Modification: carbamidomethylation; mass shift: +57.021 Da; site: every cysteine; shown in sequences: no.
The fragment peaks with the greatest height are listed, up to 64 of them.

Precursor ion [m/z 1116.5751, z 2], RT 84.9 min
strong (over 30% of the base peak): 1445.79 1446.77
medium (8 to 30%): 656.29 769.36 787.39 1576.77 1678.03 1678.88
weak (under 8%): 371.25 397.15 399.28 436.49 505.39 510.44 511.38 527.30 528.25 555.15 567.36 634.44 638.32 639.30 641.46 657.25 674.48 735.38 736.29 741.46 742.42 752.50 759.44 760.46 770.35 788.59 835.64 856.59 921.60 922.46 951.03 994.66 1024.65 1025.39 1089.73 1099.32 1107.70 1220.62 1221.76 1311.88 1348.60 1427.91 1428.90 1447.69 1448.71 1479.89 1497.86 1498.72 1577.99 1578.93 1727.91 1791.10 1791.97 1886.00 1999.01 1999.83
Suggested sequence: AIEQITMPQLGESVTEGTISK, almost certain, 99%
Modified residues: none
Precursor error: +0.1 ppm
Share of listed intensity explained: 79%
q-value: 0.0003
Organism: Thermaerobacillus caldiproteolyticus
Measured neutral mass: 2231.136 Da
Peak assignments: 555.15 (b5) | 638.32 (b6-H2O) | 639.30 (b6-NH3) | 656.29 (b6) | 657.25 (b6 isotope) | 735.38 (y7) | 736.29 (y7 isotope) | 759.44 (a7) | 769.36 (b7-H2O) | 787.39 (b7) | 921.60 (y9) | 922.46 (y9 isotope) | 1089.73 (y11-H2O) | 1220.62 (y12) | 1221.76 (y12 isotope) | 1427.91 (y14-H2O) | 1428.90 (y14-H2O isotope) | 1445.79 (y14) | 1446.77 (y14 isotope) | 1576.77 (y15) | 1678.03 (y16) | 1678.88 (y16 isotope) | 1791.10 (y17) | 1791.97 (y17 isotope) | 1999.01 (b19) | 1999.83 (b19 isotope)

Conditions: This sample is of Thermaerobacillus caldiproteolyticus origin. Recorded for this sample: strain: 1A02591; material: culture supernatant (secretome); medium: casein medium (0.3% casein, 0.2% yeast extract, artificial seawater, pH 7.5); time: 12 h growth at 55°C; extract: TCA/acetone precipitated proteins, trypsin digest; genome: JAEILW000000000. Enzyme used for proteolysis: trypsin. Run on LTQ Orbitrap Elite, fragmented with CID. Expect fragment mass errors of up to 0.5 m/z.